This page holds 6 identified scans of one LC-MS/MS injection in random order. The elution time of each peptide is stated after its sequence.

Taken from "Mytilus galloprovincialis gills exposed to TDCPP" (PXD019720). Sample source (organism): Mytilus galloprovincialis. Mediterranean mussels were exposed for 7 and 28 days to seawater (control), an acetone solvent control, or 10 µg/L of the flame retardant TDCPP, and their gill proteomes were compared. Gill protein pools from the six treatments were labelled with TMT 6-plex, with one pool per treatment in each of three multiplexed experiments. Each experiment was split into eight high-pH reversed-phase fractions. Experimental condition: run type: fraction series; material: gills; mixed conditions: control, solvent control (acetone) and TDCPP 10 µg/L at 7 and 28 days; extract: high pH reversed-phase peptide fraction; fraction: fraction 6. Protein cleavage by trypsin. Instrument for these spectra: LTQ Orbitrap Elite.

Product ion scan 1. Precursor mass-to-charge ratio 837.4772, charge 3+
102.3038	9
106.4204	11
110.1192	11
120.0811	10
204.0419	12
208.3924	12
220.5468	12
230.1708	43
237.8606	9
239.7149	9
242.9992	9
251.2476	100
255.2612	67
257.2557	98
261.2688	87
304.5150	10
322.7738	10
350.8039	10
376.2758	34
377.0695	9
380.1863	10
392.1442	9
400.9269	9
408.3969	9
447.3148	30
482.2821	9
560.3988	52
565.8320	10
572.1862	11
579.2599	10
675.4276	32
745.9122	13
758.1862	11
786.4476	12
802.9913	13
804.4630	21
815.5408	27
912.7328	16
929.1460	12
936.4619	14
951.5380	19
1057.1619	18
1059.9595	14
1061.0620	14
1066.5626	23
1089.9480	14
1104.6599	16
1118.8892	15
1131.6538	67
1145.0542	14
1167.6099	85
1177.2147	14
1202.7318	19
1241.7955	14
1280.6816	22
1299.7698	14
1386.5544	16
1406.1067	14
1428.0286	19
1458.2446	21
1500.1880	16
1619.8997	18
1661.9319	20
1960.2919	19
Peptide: (tmt)-IK(tmt)DMANVLTDFEDLAK(tmt)
Match confidence: confident
Identified fragments: y1 (376.2758), y2 (447.3148), y3 (560.3988), y4 (675.4276), y5 (804.4630), y6 (951.5380), y7 (1066.5626), y8 (1167.6099), y9 (1280.6816), b3 (815.5408), b6 (1131.6538), y5-H2O (786.4476), internal-DFE (392.1442), F immonium (120.0811), whole tag (230.1708)
Retention time: 210.8 min

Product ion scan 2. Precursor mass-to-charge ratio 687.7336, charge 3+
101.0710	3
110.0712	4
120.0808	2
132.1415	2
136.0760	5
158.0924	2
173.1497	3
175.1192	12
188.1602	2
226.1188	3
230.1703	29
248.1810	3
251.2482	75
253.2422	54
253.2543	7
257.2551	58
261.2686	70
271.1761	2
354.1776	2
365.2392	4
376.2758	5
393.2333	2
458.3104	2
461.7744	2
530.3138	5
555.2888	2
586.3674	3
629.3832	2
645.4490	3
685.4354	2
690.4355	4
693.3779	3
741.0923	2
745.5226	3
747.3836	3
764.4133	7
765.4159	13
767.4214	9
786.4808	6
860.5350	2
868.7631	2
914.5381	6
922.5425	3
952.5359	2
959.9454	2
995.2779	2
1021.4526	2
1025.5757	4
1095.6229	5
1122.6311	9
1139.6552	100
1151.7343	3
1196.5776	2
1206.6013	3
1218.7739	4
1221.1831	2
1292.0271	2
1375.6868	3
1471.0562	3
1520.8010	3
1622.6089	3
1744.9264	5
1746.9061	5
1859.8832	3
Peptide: (tmt)-YGK(tmt)DPQQTVQLGLR
Match confidence: confident
Identified fragments: y1 (175.1192), y4 (458.3104), y5 (586.3674), y6 (685.4354), y7 (786.4808), y8 (914.5381), y10 (1139.6552), b1 (393.2333), b4 (922.5425), b4 2+ (461.7744), y1-NH3 (158.0924), y2-NH3 (271.1761), y9-NH3 (1025.5757), y10-NH3 (1122.6311), a1 (365.2392), internal-PQQ (354.1776), internal-GK(tmt)D (530.3138), Q immonium (101.0710), Y immonium (136.0760), whole tag (230.1703)
Retention time: 103.9 min

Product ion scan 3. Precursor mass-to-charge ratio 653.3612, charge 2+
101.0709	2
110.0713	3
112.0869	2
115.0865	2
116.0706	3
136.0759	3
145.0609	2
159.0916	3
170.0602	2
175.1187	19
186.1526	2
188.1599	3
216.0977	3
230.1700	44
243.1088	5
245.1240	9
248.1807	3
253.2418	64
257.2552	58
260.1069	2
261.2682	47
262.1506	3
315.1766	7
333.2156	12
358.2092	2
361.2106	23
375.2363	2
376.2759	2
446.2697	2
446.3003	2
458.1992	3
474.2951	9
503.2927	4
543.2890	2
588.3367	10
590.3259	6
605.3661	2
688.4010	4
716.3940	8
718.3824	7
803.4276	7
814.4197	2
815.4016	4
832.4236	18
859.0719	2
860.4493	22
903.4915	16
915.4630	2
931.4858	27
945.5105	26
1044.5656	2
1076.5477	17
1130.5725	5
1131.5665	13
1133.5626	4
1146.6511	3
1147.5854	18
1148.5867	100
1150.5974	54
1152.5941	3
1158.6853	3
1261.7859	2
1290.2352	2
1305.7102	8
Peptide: (tmt)-MINQSGAISR
Match confidence: confident
Identified fragments: y1 (175.1187), y2 (262.1506), y3 (375.2363), y4 (446.2697), y5 (503.2927), y6 (590.3259), y7 (718.3824), y8 (832.4236), y9 (945.5105), b1 (361.2106), b2 (474.2951), b3 (588.3367), b4 (716.3940), b5 (803.4276), b6 (860.4493), b7 (931.4858), b8 (1044.5656), y2-NH3 (245.1240), y3-NH3 (358.2092), y8-H2O (814.4197), y8-NH3 (815.4016), a1 (333.2156), a2 (446.3003), a4 (688.4010), a7 (903.4915), precursor (1305.7102), internal-SGA (216.0977), Q immonium (101.0709), R-NH3 immonium (112.0869), whole tag (230.1700)
Retention time: 71.3 min

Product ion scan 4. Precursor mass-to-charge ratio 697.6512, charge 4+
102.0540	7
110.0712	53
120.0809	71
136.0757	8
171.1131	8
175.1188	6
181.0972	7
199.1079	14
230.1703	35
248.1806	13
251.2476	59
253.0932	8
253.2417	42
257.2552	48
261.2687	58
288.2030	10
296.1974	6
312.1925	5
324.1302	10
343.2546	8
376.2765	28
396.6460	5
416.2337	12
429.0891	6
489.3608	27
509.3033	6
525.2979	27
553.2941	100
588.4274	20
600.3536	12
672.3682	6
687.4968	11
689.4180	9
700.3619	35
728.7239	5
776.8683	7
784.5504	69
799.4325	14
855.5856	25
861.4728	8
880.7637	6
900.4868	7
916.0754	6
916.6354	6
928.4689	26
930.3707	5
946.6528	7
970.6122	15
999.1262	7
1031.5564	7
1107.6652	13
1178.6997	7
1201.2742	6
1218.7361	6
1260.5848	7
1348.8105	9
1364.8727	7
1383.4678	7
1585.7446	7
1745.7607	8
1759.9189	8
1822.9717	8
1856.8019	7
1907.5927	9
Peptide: (tmt)-EGHFVEPTIVTGLAHDAPVVLK(tmt)
Match confidence: confident
Identified fragments: y1 (376.2765), y2 (489.3608), y3 (588.4274), y4 (687.4968), y5 (784.5504), y6 (855.5856), y7 (970.6122), y8 (1107.6652), y9 (1178.6997), y11 (1348.8105), b2 (416.2337), b3 (553.2941), b4 (700.3619), b5 (799.4325), b6 (928.4689), b15-H2O 2+ (900.4868), a3 (525.2979), a4 (672.3682), internal-GL (171.1131), internal-PT-H2O (181.0972), internal-PT (199.1079), internal-HD (253.0932), internal-PVV (296.1974), internal-PTI (312.1925), internal-AHD (324.1302), E immonium (102.0540), H immonium (110.0712), F immonium (120.0809), whole tag (230.1703)
Retention time: 152.5 min

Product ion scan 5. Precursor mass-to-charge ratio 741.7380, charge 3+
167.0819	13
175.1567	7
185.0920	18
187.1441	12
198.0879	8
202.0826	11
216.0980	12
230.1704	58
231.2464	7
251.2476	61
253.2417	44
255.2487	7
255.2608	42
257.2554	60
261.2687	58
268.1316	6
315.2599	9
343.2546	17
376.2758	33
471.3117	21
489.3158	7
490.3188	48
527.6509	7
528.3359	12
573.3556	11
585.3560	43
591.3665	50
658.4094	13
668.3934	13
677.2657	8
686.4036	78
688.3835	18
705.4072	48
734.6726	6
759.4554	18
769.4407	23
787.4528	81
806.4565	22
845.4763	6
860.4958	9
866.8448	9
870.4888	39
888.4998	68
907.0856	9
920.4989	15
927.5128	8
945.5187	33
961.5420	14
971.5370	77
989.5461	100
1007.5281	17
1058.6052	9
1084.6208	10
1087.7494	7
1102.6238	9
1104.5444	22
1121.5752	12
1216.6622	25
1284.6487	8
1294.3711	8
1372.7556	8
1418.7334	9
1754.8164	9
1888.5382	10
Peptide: (tmt)-IQGGTTTTINSNTNTNK(tmt)
Match confidence: confident
Identified fragments: y1 (376.2758), y2 (490.3188), y3 (591.3665), y4 (705.4072), y5 (806.4565), y6 (920.4989), y7 (1007.5281), y8 (1121.5752), b1 (343.2546), b2 (471.3117), b3 (528.3359), b4 (585.3560), b5 (686.4036), b6 (787.4528), b7 (888.4998), b8 (989.5461), b9 (1102.6238), y3-H2O (573.3556), y4-NH3 (688.3835), y8-NH3 (1104.5444), y11-H2O (1418.7334), b5-H2O (668.3934), b6-H2O (769.4407), b7-H2O (870.4888), b8-H2O (971.5370), b9-H2O (1084.6208), a1 (315.2599), a5 (658.4094), a6 (759.4554), internal-NT-H2O (198.0879), internal-NS (202.0826), internal-NT (216.0980), whole tag (230.1704)
Retention time: 78.6 min

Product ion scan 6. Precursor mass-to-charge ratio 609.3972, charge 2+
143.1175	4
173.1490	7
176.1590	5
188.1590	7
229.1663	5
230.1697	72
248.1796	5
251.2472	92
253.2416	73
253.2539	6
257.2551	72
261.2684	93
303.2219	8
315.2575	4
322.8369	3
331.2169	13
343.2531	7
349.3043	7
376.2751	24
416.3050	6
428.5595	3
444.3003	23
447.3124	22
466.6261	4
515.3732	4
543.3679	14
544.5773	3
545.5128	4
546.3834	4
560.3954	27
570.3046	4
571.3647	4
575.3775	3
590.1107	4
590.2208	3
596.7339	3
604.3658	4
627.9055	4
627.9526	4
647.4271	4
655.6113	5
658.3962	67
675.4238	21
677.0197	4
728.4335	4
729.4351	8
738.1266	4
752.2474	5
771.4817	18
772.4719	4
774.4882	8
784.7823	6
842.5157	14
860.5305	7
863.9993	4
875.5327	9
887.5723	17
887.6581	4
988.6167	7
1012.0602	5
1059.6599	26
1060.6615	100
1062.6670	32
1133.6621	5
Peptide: (tmt)-TLVDIAK(tmt)
Match confidence: confident
Identified fragments: y1 (376.2751), y2 (447.3124), y3 (560.3954), y4 (675.4238), y5 (774.4882), y6 (887.5723), b1 (331.2169), b2 (444.3003), b3 (543.3679), b4 (658.3962), b5 (771.4817), b6 (842.5157), a1 (303.2219), a2 (416.3050), a3 (515.3732), whole tag (230.1697)
Retention time: 117.3 min